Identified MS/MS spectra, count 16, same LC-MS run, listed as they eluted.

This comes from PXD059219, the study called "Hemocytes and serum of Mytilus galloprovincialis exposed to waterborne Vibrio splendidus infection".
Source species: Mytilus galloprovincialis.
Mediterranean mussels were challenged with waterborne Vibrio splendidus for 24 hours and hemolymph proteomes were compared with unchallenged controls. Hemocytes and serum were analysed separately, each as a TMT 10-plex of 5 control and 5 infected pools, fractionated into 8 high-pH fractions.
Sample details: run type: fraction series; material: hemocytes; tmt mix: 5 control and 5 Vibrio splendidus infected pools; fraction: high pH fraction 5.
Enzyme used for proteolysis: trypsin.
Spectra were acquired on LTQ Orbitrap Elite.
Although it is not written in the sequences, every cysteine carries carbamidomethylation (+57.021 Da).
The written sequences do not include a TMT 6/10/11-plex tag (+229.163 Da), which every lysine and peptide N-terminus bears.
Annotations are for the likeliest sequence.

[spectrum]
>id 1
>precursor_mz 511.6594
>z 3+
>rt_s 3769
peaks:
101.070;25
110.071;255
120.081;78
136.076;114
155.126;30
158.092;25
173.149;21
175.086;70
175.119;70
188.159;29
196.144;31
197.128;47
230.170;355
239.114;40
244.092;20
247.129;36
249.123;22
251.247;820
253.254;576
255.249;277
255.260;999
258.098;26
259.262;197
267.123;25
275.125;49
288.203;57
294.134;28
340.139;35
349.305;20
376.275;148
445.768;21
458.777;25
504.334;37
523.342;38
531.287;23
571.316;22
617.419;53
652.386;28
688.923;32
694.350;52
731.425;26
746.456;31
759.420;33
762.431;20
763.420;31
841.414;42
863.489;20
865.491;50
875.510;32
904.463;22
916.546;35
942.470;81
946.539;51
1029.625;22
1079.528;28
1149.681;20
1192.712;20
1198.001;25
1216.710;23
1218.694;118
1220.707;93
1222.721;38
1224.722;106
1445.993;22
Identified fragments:
* 376.28 = y(1)
* 504.33 = y(2)
* 617.42 = y(3)
* 746.46 = y(4)
* 875.51 = y(5)
* 946.54 = y(6)
* 916.55 = b(4)
* 458.78 = b(4)^2
* 1029.63 = b(5)
* 101.07 = Q immonium
* 230.17 = cleaved tag
Peptide candidates:
#1 KAEELQK, 90%

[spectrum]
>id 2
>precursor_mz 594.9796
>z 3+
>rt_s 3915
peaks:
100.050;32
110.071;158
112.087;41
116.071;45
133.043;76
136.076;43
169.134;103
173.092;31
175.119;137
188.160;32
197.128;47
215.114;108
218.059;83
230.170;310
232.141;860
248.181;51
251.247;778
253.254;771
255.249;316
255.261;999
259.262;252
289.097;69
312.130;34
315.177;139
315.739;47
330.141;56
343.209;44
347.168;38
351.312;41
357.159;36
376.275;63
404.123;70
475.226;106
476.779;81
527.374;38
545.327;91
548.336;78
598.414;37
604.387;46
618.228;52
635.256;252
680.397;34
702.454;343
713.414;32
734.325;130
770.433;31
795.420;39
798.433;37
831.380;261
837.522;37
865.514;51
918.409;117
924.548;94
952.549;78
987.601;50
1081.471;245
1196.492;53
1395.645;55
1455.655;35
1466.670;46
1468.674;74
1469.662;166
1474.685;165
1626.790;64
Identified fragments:
* 175.12 = y(1)
* 232.14 = y(2)
* 347.17 = y(3)
* 475.23 = y(5)
* 635.26 = y(6)
* 734.33 = y(7)
* 831.38 = y(8)
* 918.41 = y(9)
* 1081.47 = y(10)
* 1196.49 = y(11)
* 702.45 = b(2)
* 865.51 = b(3)
* 952.55 = b(4)
* 476.78 = b(4)^2
* 215.11 = y(2)-NH3
* 330.14 = y(3)-NH3
* 618.23 = y(6)-NH3
* 837.52 = a(3)
* 289.10 = internal CGA
* 357.16 = internal PVC
* 404.12 = internal CGAD
* 112.09 = R-NH3 immonium
* 133.04 = C(cam) immonium
* 136.08 = Y immonium
* 230.17 = cleaved tag
Peptide candidates:
#1 KDYSPVCGADGR, 99%

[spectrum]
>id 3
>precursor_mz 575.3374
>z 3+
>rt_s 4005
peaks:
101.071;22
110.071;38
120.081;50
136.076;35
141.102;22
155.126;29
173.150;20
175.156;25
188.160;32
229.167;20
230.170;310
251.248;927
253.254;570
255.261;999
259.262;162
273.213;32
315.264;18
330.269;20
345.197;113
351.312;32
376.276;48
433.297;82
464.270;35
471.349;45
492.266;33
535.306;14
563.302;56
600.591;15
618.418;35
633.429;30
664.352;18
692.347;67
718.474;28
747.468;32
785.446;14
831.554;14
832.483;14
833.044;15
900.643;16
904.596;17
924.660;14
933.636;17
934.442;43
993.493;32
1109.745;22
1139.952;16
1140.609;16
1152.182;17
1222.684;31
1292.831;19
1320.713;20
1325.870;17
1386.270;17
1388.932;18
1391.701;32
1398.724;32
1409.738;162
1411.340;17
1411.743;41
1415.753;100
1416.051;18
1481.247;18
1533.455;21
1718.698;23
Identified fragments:
* 376.28 = y(1)
* 433.30 = y(2)
* 904.60 = y(4)
* 345.20 = b(1)
* 492.27 = b(2)
* 563.30 = b(3)
* 692.35 = b(4)
* 934.44 = b(6)
* 464.27 = a(2)
* 535.31 = a(3)
* 664.35 = a(4)
* 101.07 = Q immonium
* 120.08 = F immonium
* 230.17 = cleaved tag
Peptide candidates:
#1 DFAEQNKGK, 90%

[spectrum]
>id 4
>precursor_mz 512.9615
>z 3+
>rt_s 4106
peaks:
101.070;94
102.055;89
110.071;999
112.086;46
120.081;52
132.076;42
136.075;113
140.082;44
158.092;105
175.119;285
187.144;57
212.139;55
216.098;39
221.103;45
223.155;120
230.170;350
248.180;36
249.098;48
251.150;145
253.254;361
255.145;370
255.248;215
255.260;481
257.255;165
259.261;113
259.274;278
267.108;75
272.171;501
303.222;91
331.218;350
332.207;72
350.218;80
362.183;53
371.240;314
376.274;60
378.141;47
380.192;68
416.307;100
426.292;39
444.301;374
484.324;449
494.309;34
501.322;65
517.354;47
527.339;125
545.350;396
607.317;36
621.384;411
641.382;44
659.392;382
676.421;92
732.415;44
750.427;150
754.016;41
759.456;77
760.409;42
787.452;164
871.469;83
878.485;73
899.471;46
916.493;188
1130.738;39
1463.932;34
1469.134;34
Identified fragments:
* 175.12 = y(1)
* 272.17 = y(2)
* 371.24 = y(3)
* 484.32 = y(4)
* 621.38 = y(5)
* 750.43 = y(6)
* 878.49 = y(7)
* 331.22 = b(1)
* 444.30 = b(2)
* 545.35 = b(3)
* 659.39 = b(4)
* 787.45 = b(5)
* 916.49 = b(6)
* 158.09 = y(1)-NH3
* 255.15 = y(2)-NH3
* 732.42 = y(6)-H2O
* 426.29 = b(2)-H2O
* 527.34 = b(3)-H2O
* 641.38 = b(4)-H2O
* 899.47 = b(6)-NH3
* 303.22 = a(1)
* 416.31 = a(2)
* 517.35 = a(3)
* 759.46 = a(5)
* 216.10 = internal TN
* 223.16 = internal HL-CO
* 249.10 = internal EH-H2O
* 251.15 = internal HL
* 267.11 = internal EH
* 350.22 = internal HLV
* 362.18 = internal EHL-H2O
* 380.19 = internal EHL
* 101.07 = Q immonium
* 102.06 = E immonium
* 110.07 = H immonium
* 112.09 = R-NH3 immonium
* 230.17 = cleaved tag
Peptide candidates:
#1 TLTNQEHLVPR, 99%

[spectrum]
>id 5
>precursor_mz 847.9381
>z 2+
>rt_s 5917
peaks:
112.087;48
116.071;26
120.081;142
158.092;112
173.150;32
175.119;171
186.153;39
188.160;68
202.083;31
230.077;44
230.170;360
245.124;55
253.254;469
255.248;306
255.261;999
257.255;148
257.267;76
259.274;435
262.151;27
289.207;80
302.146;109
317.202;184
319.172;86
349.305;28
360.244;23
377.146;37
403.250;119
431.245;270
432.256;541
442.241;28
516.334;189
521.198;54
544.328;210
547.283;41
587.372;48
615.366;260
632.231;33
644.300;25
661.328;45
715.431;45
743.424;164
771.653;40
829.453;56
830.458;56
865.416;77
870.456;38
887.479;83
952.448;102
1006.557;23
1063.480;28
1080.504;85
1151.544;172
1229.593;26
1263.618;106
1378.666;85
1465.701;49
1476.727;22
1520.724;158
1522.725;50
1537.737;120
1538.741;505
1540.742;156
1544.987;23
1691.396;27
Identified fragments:
* 175.12 = y(1)
* 262.15 = y(2)
* 319.17 = y(3)
* 432.26 = y(4)
* 547.28 = y(5)
* 661.33 = y(6)
* 865.42 = y(8)
* 952.45 = y(9)
* 1080.50 = y(10)
* 1151.54 = y(11)
* 1378.67 = y(13)
* 317.20 = b(1)
* 431.25 = b(2)
* 544.33 = b(3)
* 615.37 = b(4)
* 743.42 = b(5)
* 830.46 = b(6)
* 887.48 = b(7)
* 1263.62 = b(10)
* 158.09 = y(1)-NH3
* 245.12 = y(2)-NH3
* 302.15 = y(3)-NH3
* 644.30 = y(6)-NH3
* 1063.48 = y(10)-NH3
* 870.46 = b(7)-NH3
* 289.21 = a(1)
* 403.25 = a(2)
* 516.33 = a(3)
* 587.37 = a(4)
* 715.43 = a(5)
* 202.08 = internal ND-CO
* 230.08 = internal ND
* 377.15 = internal FND
* 112.09 = R-NH3 immonium
* 120.08 = F immonium
* 230.17 = cleaved tag
Peptide candidates:
#1 SNLAQSGFNDLGSR, 99%

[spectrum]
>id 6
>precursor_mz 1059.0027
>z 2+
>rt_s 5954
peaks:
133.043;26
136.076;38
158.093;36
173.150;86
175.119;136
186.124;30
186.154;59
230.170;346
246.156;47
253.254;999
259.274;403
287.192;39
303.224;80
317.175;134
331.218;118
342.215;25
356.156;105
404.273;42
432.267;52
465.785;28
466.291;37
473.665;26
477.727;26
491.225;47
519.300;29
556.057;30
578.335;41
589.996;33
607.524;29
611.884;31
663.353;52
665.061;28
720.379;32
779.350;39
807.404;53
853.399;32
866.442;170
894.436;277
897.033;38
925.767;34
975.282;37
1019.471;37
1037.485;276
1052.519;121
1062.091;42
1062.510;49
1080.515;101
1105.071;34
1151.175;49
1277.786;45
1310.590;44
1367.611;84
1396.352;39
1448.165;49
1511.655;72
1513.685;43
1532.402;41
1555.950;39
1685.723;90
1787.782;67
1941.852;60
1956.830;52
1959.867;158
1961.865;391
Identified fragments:
* 175.12 = y(1)
* 246.16 = y(2)
* 853.40 = y(7)
* 1037.49 = y(9)
* 1310.59 = y(11)
* 1367.61 = y(12)
* 1511.66 = y(14)
* 1685.72 = y(16)
* 331.22 = b(1)
* 432.27 = b(2)
* 519.30 = b(3)
* 663.35 = b(5)
* 807.40 = b(7)
* 894.44 = b(8)
* 1080.52 = b(9)
* 158.09 = y(1)-NH3
* 342.22 = y(3)-NH3
* 779.35 = y(6)-NH3
* 1019.47 = y(9)-H2O
* 1062.51 = b(9)-H2O
* 303.22 = a(1)
* 404.27 = a(2)
* 866.44 = a(8)
* 1052.52 = a(9)
* 356.16 = internal PSGN
* 133.04 = C(cam) immonium
* 136.08 = Y immonium
* 230.17 = cleaved tag
Peptide candidates:
#1 TTSSGSGSWPSGNYCIAR, 99%

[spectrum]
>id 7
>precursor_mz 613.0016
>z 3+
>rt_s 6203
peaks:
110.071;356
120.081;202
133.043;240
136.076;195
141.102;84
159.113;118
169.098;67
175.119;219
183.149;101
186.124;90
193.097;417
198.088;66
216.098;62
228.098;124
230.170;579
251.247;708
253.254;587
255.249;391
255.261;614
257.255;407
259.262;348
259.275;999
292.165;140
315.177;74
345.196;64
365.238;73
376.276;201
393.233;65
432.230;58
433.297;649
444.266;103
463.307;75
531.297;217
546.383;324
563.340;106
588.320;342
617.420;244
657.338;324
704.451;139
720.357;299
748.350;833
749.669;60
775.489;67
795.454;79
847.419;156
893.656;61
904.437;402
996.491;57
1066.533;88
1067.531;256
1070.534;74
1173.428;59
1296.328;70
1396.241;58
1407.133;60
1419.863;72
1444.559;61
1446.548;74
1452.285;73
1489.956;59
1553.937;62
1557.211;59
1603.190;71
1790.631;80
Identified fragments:
* 376.28 = y(1)
* 433.30 = y(2)
* 546.38 = y(3)
* 617.42 = y(4)
* 704.45 = y(5)
* 775.49 = y(6)
* 345.20 = b(1)
* 444.27 = b(2)
* 531.30 = b(3)
* 588.32 = b(4)
* 748.35 = b(5)
* 847.42 = b(6)
* 904.44 = b(7)
* 720.36 = a(5)
* 198.09 = internal GAS-H2O
* 216.10 = internal GAS
* 133.04 = C(cam) immonium
* 230.17 = cleaved tag
Peptide candidates:
#1 DVSGCVGASASALGK, 99%

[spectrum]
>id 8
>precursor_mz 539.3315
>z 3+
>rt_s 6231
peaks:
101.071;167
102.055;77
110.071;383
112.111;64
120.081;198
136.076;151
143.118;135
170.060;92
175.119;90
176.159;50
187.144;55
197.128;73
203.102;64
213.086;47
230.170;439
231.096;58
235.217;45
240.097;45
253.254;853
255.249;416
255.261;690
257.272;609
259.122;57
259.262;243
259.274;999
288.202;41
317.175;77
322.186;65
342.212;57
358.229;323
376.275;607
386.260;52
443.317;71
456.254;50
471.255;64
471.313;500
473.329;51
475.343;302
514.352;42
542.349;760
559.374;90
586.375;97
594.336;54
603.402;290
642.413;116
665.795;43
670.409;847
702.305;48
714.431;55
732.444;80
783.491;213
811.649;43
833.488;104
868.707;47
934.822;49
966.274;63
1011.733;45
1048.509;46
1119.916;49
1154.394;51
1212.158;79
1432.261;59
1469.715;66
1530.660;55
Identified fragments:
* 376.28 = y(1)
* 475.34 = y(2)
* 603.40 = y(3)
* 732.44 = y(4)
* 833.49 = y(5)
* 358.23 = b(1)
* 471.31 = b(2)
* 542.35 = b(3)
* 670.41 = b(4)
* 783.49 = b(5)
* 586.38 = y(3)-NH3
* 714.43 = y(4)-H2O
* 443.32 = a(2)
* 514.35 = a(3)
* 642.41 = a(4)
* 101.07 = Q immonium
* 102.06 = E immonium
* 230.17 = cleaved tag
Peptide candidates:
#1 QIAQITEQVK, 99%

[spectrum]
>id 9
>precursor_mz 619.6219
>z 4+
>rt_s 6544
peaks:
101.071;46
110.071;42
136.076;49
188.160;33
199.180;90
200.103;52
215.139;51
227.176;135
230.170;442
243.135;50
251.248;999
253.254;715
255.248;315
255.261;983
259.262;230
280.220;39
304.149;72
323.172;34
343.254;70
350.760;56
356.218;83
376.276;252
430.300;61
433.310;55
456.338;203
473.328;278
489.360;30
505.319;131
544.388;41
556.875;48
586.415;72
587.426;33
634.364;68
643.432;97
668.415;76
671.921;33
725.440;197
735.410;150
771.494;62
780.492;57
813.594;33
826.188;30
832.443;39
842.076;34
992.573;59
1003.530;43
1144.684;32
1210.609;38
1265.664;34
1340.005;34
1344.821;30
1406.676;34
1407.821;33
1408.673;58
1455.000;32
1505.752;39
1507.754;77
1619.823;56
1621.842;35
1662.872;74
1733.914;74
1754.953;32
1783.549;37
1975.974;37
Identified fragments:
* 376.28 = y(1)
* 505.32 = y(2)
* 634.36 = y(3)
* 735.41 = y(4)
* 1662.87 = y(12)
* 587.43 = b(1)
* 350.76 = b(2)^2
* 813.59 = b(3)
* 556.88 = b(6)^2
* 671.92 = b(8)^2
* 1003.53 = y(6)-NH3
* 230.17 = cleaved tag
Peptide candidates:
#1 KLIVAETELERTEEK, 90%

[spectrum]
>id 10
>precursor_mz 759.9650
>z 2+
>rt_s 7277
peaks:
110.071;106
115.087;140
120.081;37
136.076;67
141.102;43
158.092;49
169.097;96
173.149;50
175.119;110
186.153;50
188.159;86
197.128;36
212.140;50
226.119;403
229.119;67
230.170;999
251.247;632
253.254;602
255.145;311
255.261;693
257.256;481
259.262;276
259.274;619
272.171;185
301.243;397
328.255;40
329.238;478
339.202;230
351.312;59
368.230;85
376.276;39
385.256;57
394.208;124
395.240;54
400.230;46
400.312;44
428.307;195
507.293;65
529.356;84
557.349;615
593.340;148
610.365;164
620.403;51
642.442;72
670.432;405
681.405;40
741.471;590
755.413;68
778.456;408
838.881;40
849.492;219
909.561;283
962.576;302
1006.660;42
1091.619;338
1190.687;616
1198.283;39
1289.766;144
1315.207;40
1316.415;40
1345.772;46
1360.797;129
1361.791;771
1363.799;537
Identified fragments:
* 175.12 = y(1)
* 272.17 = y(2)
* 385.26 = y(3)
* 610.37 = y(5)
* 681.41 = y(6)
* 778.46 = y(7)
* 849.49 = y(8)
* 962.58 = y(9)
* 1091.62 = y(10)
* 1190.69 = y(11)
* 329.24 = b(1)
* 428.31 = b(2)
* 557.35 = b(3)
* 670.43 = b(4)
* 741.47 = b(5)
* 909.56 = b(7)
* 158.09 = y(1)-NH3
* 255.15 = y(2)-NH3
* 368.23 = y(3)-NH3
* 593.34 = y(5)-NH3
* 301.24 = a(1)
* 400.31 = a(2)
* 529.36 = a(3)
* 642.44 = a(4)
* 141.10 = internal AP-CO
* 169.10 = internal AP
* 226.12 = internal PQ
* 229.12 = internal VE
* 339.20 = internal PQL
* 394.21 = internal PAPQ
* 507.29 = internal PAPQL
* 230.17 = cleaved tag
Peptide candidates:
#1 VVEIAPAPQLPR, 99%

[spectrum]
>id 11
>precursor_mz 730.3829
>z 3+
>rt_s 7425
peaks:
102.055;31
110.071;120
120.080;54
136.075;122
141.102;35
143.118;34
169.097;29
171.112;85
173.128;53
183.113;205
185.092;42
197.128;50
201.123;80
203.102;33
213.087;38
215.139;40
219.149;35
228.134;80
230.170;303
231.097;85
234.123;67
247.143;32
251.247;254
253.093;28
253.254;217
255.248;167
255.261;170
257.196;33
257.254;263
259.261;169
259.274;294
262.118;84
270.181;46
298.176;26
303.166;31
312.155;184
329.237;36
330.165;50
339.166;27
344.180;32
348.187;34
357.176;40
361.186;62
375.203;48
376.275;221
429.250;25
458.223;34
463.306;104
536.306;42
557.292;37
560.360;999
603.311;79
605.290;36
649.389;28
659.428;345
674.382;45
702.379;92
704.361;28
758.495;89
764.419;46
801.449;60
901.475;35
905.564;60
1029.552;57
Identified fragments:
* 376.28 = y(1)
* 536.31 = y(2)
* 649.39 = y(3)
* 764.42 = y(4)
* 901.48 = y(5)
* 329.24 = b(1)
* 603.31 = b(3)
* 702.38 = b(4)
* 801.45 = b(5)
* 1029.55 = b(7)
* 704.36 = b(10)-H2O^2
* 674.38 = a(4)
* 110.07 = H immonium
* 230.17 = cleaved tag
Peptide candidates:
#1 VCNVVIDCVHDICK, 90%

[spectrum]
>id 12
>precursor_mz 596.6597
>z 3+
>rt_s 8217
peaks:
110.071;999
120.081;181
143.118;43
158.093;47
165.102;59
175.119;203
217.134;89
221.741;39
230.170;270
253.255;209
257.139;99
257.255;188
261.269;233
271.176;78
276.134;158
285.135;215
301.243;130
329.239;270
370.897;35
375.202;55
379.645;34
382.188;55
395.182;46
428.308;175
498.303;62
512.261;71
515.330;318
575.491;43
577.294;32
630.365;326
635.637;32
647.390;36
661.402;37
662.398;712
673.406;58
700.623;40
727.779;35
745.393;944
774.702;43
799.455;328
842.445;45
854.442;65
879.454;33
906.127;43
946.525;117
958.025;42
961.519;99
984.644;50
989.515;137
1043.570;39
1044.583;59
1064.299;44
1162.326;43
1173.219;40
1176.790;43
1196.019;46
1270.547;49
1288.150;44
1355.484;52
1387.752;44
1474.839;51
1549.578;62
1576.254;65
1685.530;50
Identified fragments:
* 175.12 = y(1)
* 662.40 = y(5)
* 799.46 = y(6)
* 946.53 = y(7)
* 1043.57 = y(8)
* 329.24 = b(1)
* 428.31 = b(2)
* 630.37 = b(4)
* 745.39 = b(5)
* 842.45 = b(6)
* 989.52 = b(7)
* 158.09 = y(1)-NH3
* 271.18 = y(2)-NH3
* 498.30 = y(4)-NH3
* 301.24 = a(1)
* 961.52 = a(7)
* 257.14 = internal FH-CO
* 276.13 = internal FQ
* 285.14 = internal FH
* 375.20 = internal FQV
* 382.19 = internal PFH
* 512.26 = internal HFQV
* 110.07 = H immonium
* 120.08 = F immonium
* 230.17 = cleaved tag
Peptide candidates:
#1 VVSDDPFHFQVLR, 99%

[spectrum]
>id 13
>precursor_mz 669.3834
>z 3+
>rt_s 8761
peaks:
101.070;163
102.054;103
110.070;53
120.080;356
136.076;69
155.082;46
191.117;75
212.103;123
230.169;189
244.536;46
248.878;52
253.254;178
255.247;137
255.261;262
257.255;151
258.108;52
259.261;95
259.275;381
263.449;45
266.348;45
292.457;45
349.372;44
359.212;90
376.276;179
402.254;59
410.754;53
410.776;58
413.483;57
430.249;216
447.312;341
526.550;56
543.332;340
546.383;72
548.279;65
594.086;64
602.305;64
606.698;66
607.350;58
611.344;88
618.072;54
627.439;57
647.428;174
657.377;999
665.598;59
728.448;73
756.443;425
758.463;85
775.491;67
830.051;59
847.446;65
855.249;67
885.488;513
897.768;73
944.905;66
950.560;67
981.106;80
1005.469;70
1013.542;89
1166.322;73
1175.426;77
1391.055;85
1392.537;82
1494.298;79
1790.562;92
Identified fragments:
* 376.28 = y(1)
* 447.31 = y(2)
* 546.38 = y(3)
* 647.43 = y(4)
* 775.49 = y(5)
* 359.21 = b(1)
* 430.25 = b(2)
* 543.33 = b(3)
* 657.38 = b(4)
* 756.44 = b(5)
* 885.49 = b(6)
* 1013.54 = b(7)
* 758.46 = y(5)-NH3
* 402.25 = a(2)
* 728.45 = a(5)
* 258.11 = internal EQ
* 101.07 = Q immonium
* 102.05 = E immonium
* 120.08 = F immonium
* 230.17 = cleaved tag
Peptide candidates:
#1 EAINVEQAFQTVAK, 99%

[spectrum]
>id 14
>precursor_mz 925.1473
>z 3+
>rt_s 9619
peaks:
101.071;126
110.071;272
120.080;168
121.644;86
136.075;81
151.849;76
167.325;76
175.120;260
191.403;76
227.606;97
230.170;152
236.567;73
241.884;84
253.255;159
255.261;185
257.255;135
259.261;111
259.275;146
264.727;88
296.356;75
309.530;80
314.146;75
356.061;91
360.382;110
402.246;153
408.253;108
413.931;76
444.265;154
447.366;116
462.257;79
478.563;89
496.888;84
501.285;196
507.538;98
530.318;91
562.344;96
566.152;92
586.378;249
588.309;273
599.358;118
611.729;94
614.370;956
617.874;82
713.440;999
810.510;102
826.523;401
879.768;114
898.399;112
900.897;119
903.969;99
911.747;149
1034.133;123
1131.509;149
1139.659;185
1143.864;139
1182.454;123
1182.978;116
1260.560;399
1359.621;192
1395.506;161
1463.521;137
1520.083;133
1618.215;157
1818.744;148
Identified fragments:
* 175.12 = y(1)
* 402.25 = y(3)
* 588.31 = y(5)
* 1131.51 = y(10)
* 1260.56 = y(11)
* 1359.62 = y(12)
* 444.27 = b(2)
* 501.29 = b(3)
* 614.37 = b(4)
* 713.44 = b(5)
* 826.52 = b(6)
* 1139.66 = b(9)
* 586.38 = a(4)
* 314.15 = internal QAN
* 101.07 = Q immonium
* 110.07 = H immonium
* 120.08 = F immonium
* 230.17 = cleaved tag
Peptide candidates:
#1 VDGIVIQANQFVESGHFDADNIR, 99%

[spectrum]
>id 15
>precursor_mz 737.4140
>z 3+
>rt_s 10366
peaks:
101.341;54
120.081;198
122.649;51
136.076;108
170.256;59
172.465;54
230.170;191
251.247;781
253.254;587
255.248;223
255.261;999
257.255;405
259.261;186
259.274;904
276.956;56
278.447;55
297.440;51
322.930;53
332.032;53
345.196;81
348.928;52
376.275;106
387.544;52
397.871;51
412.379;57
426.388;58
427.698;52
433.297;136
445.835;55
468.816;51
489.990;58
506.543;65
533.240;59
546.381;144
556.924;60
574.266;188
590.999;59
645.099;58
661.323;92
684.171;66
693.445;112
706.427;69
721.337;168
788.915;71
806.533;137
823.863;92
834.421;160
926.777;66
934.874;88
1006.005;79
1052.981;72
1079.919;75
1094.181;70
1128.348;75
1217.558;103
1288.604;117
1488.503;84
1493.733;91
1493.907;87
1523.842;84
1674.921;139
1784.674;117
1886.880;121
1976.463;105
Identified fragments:
* 376.28 = y(1)
* 433.30 = y(2)
* 546.38 = y(3)
* 693.45 = y(4)
* 806.53 = y(5)
* 345.20 = b(1)
* 574.27 = b(3)
* 721.34 = b(4)
* 834.42 = b(5)
* 1217.56 = b(8)-NH3
* 1288.60 = b(9)-NH3
* 120.08 = F immonium
* 230.17 = cleaved tag
Peptide candidates:
#1 DNDFIRDEAVLFLGK, 99%

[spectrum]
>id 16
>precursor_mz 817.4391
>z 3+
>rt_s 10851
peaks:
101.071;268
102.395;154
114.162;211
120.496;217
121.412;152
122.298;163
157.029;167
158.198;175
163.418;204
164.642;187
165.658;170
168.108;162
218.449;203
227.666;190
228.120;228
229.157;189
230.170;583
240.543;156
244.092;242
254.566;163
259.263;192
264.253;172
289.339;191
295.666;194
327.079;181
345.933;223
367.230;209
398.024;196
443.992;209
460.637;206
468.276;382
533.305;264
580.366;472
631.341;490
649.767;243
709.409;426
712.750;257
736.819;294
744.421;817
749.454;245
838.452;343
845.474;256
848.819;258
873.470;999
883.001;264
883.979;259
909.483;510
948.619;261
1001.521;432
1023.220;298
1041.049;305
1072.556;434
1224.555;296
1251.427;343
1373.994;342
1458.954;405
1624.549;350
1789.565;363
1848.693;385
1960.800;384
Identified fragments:
* 580.37 = y(3)
* 709.41 = y(4)
* 838.45 = y(5)
* 909.48 = y(6)
* 367.23 = b(1)
* 468.28 = b(2)
* 631.34 = b(3)
* 744.42 = b(4)
* 873.47 = b(5)
* 1001.52 = b(6)
* 1072.56 = b(7)
* 845.47 = a(5)
* 101.07 = Q immonium
* 230.17 = cleaved tag
Peptide candidates:
#1 HTYLEQALDQLAEEGFK, 99%